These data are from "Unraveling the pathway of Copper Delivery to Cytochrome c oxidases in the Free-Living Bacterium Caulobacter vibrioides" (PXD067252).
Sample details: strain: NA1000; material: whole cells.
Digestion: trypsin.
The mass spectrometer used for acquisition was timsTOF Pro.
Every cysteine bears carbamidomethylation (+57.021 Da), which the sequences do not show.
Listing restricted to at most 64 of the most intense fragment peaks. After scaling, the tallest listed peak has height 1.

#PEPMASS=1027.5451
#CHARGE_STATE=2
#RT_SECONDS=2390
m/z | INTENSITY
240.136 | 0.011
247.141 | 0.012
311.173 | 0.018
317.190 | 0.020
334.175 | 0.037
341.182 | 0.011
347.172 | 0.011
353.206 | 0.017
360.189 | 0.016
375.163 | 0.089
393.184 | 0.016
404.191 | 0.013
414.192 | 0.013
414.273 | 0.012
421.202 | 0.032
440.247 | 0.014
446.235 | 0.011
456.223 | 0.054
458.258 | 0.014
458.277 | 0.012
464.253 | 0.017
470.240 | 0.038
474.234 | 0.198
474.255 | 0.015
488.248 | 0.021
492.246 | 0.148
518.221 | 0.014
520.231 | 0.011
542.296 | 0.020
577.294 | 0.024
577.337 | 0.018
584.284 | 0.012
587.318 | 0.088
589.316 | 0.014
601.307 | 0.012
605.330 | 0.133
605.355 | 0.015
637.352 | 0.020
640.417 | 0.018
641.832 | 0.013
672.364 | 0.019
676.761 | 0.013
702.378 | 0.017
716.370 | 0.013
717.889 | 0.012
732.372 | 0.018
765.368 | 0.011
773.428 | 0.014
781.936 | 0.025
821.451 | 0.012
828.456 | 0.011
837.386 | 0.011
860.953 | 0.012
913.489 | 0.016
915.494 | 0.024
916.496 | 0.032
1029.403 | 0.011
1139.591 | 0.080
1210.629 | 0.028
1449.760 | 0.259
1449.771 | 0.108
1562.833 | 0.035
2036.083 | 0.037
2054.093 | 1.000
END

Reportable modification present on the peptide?
No modification to report.

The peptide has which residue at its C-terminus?
Arginine (R)

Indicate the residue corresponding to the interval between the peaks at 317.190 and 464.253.
The observed gap, 147.063, agrees with the residue mass of phenylalanine (F), 147.068.

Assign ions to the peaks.
317.190 y3, 334.175 b3, 421.202 b4, 464.253 y4, 474.234 b5-18, 492.246 b5, 577.337 a6, 584.284 y5-17, 587.318 b6-18, 605.330 b6, 672.364 y6, 702.378 b7, 716.370 y15-18^2+, 773.428 b8, 781.936 y16^2+, 860.953 y18^2+, 913.489 y9, 915.494 b10, 1139.591 y11, 1210.629 y12, 1449.760 y15, 1562.833 y16

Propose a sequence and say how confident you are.
SFVSAIPAAAPEVAAAHFAAR
Estimated probability: 0.99
Alternatives: -